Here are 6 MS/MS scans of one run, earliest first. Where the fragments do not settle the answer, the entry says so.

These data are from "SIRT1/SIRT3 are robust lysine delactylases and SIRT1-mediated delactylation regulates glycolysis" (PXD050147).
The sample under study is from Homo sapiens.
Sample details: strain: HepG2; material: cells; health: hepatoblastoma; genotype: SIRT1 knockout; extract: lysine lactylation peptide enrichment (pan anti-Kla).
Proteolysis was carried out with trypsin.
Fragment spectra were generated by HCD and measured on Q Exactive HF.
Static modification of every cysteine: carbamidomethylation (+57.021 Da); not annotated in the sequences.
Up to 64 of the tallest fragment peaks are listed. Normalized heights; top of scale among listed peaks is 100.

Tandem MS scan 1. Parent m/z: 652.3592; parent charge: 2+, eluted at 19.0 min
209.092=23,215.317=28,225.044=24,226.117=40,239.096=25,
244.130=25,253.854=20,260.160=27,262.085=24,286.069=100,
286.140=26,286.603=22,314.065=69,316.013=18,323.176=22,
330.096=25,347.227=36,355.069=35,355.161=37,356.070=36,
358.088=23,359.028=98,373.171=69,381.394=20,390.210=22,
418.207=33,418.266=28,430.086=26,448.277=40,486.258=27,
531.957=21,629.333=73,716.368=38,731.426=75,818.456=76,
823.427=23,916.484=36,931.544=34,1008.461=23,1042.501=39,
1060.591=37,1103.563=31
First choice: DKEISPSVTK[Lactyl]K (0.85); else something unlisted (0.15)
Modified residues: lactylation on K10
Elemental formula: C56H98N14O21
Species: Homo sapiens
Measured neutral mass: 1302.704 Da
Identified fragments: y7 = 818.456, y6 = 731.426, b3 = 373.171, y3 = 448.277, b2-H2O = 226.117, b3-H2O = 355.161, y9 = 1060.591, y2 = 347.227, y8 = 931.544, b4 = 486.258, b2 = 244.130

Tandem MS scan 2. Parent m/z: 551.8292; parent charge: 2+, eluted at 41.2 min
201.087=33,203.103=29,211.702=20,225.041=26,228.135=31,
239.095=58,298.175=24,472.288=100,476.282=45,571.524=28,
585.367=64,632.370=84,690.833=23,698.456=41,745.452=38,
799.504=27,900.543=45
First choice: TTTTIIPK[Lactyl]R (0.90)
Modified residues: lactylation on K8
Elemental formula: C48H87N13O16
Species: Homo sapiens
Measured neutral mass: 1101.644 Da
Identified fragments: y3 = 472.288, y4 = 585.367, y5 = 698.456, b2 = 203.103, y6 = 799.504, internal PK[Lactyl] = 298.175

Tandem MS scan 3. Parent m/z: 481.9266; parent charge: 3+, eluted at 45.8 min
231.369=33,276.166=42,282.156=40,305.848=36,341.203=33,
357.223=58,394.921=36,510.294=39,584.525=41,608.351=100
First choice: K[Lactyl]RPPGYYSYLK (0.40); else something unlisted (0.60)
Measured neutral mass: 1442.758 Da
Identified fragments: b5 = 608.351, b2 = 357.223, b4^2 = 276.166, y4 = 510.294

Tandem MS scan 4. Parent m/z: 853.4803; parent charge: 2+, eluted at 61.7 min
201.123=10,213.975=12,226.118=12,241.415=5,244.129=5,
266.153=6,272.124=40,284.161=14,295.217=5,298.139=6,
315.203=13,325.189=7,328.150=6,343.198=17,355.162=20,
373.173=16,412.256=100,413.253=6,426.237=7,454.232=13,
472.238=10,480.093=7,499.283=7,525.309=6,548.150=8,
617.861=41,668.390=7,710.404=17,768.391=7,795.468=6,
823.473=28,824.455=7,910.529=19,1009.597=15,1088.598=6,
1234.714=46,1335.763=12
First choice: VGDVTPQVK[Lactyl]GGALPPAK (0.40); else something unlisted (0.60)
Measured neutral mass: 1704.946 Da
Identified fragments: y4 = 412.256, y12 = 1234.714, y12^2 = 617.861, b3 = 272.124, y9 = 910.529, internal GDVT = 373.173, y10 = 1009.597, b5-H2O = 454.232, y3 = 315.203, internal PQ = 226.118, y13 = 1335.763, y2-NH3 = 201.123, b5 = 472.238, internal VTPQ = 426.237, y13^2 = 668.390, internal PQV = 325.189, a3 = 244.129

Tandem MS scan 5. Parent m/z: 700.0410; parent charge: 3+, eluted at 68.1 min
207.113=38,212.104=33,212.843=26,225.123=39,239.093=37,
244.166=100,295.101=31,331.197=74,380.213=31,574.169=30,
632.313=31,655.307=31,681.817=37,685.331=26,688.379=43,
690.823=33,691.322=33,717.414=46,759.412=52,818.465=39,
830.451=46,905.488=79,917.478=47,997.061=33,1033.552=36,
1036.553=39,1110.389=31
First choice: SRPFTVAASFQSTSVK[Lactyl]SPK at M+1 (0.90)
Modified residues: lactylation on K16
Elemental formula: C93H149N25O30
Species: Homo sapiens
Measured neutral mass: 2097.101 Da (M+1 peak)
Identified fragments: y2 = 244.166, y8 = 905.488, y3 = 331.197, b7 = 759.412, b9 = 917.478, y6 = 717.414, b8 = 830.451, b6 = 688.379, y7 = 818.465, y9 = 1033.552, b7^2 = 380.213

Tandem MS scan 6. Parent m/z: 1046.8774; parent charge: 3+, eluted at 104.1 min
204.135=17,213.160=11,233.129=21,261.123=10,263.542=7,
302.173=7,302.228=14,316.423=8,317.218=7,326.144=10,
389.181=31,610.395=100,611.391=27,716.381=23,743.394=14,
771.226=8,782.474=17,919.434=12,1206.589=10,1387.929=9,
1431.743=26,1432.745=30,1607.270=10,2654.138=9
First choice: ASSTSLTSTQPTK[Lactyl]TSGVPSGFNFTAPPVLGK at M+1 (0.40); else something unlisted (0.60)
Measured neutral mass: 3137.610 Da (M+1 peak)
Identified fragments: y6 = 610.395, internal PSGF = 389.181, y14 M+1 = 1432.745, y14 = 1431.743, y14^2 = 716.381, y2 = 204.135, y8 = 782.474, internal VL = 213.160, y3 = 317.218, internal TK[Lactyl] = 302.173